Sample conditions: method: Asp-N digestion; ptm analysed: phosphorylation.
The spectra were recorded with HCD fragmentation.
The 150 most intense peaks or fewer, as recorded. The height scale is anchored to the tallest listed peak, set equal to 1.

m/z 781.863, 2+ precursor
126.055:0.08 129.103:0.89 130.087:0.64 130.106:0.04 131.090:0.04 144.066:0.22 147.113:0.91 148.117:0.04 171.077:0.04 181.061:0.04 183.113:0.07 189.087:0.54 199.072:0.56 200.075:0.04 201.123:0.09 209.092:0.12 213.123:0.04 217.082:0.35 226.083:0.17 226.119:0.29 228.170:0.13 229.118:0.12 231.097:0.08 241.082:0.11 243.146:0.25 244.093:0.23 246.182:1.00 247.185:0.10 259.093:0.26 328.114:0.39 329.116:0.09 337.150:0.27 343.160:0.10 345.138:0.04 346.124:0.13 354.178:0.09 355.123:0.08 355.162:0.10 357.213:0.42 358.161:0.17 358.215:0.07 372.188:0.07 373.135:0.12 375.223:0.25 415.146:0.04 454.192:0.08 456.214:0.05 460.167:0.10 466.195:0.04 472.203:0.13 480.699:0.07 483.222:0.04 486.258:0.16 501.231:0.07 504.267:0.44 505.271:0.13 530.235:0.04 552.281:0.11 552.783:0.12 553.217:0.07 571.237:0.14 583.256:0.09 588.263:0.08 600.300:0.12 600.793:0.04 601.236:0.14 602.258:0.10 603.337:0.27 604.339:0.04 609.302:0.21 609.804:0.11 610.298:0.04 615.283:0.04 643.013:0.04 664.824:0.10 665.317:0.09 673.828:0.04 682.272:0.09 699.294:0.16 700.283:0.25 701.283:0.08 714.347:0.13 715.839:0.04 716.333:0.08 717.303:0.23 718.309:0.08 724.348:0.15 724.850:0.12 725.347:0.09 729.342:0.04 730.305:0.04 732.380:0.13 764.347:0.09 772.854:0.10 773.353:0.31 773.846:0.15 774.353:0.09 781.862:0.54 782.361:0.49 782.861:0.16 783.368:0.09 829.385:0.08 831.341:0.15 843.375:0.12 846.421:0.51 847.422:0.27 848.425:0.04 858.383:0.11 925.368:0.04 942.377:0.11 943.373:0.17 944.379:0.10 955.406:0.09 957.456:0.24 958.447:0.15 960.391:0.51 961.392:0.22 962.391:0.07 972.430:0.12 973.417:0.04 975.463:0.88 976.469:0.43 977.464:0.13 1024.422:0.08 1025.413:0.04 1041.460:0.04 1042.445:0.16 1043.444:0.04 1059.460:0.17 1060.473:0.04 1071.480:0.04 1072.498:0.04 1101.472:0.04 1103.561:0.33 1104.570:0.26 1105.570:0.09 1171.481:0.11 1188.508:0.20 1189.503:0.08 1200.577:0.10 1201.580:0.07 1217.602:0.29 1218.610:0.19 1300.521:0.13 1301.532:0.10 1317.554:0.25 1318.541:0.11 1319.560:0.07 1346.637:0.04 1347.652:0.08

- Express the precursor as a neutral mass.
  Multiplying (m/z − 1.00728) by 2 gives a neutral mass of 1561.711 Da.

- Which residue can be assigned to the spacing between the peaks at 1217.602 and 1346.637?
  Taking the difference yields 129.035, in agreement with glutamate (E), residue mass 129.043.

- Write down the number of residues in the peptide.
  Residues: 13.

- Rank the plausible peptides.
    DTENKENEVEEVK: very high, 99%

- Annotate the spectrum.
  129.10 = y1-H2O, 130.09 = y1-NH3, 130.11 = y1-H2O isotope, 131.09 = y1-NH3 isotope, 147.11 = y1, 148.12 = y1 isotope, 189.09 = a2, 199.07 = b2-H2O, 200.08 = b2-H2O isotope, 201.12 = int(EV-CO), 217.08 = b2, 226.08 = int(EN-H2O), 228.17 = y2-H2O, 229.12 = int(EV), 231.10 = int(TE), 241.08 = int(EE-H2O), 243.15 = int(NK), 244.09 = int(EN), 246.18 = y2, 247.19 = y2 isotope, 259.09 = int(EE), 328.11 = b3-H2O, 329.12 = b3-H2O isotope, 343.16 = int(NEV), 345.14 = int(TEN), 346.12 = b3, 354.18 = int(ENK-H2O), 355.12 = int(ENE-H2O), 357.21 = y3-H2O, 358.16 = int(EVE), 358.22 = y3-H2O isotope, 372.19 = int(ENK), 373.14 = int(ENE), 375.22 = y3, 460.17 = b4, 472.20 = int(ENEV), 480.70 = b8++, 486.26 = y4-H2O, 501.23 = int(ENKE), 504.27 = y4, 505.27 = y4 isotope, 530.24 = b9++, 552.28 = y9++, 552.78 = y9++ isotope, 571.24 = b5-NH3, 588.26 = b5, 600.30 = y10-H2O++, 600.79 = y10-NH3++, 603.34 = y5, 604.34 = y5 isotope, 609.30 = y10++, 609.80 = y10++ isotope, 664.82 = y11-H2O++, 665.32 = y11-NH3++, 673.83 = y11++, 699.29 = b6-H2O, 700.28 = b6-NH3, 701.28 = b6-NH3 isotope, 715.84 = y12-NH3++, 717.30 = b6, 718.31 = b6 isotope, 724.35 = y12++, 724.85 = y12++ isotope, 725.35 = y12++ 2nd isotope, 732.38 = y6, 772.85 = precursor-H2O++, 773.35 = precursor-NH3++, 781.86 = precursor++, 782.36 = precursor++ isotope, 782.86 = precursor++ 2nd isotope, 783.37 = precursor++ 3rd isotope, 831.34 = b7, 846.42 = y7, 847.42 = y7 isotope, 848.43 = y7 2nd isotope, 942.38 = b8-H2O, 943.37 = b8-NH3, 944.38 = b8-NH3 isotope, 957.46 = y8-H2O, 960.39 = b8, 961.39 = b8 isotope, 962.39 = b8 2nd isotope, 975.46 = y8, 976.47 = y8 isotope, 1059.46 = b9, 1060.47 = b9 isotope, 1103.56 = y9, 1104.57 = y9 isotope, 1105.57 = y9 2nd isotope, 1171.48 = b10-NH3, 1188.51 = b10, 1189.50 = b10 isotope, 1200.58 = y10-NH3, 1201.58 = y10-NH3 isotope, 1217.60 = y10, 1218.61 = y10 isotope, 1300.52 = b11-NH3, 1301.53 = b11-NH3 isotope, 1317.55 = b11, 1346.64 = y11

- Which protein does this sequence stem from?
  SERPINE1 mRNA-binding protein 1 (SERBP1, Q8NC51), residues 269 to 281.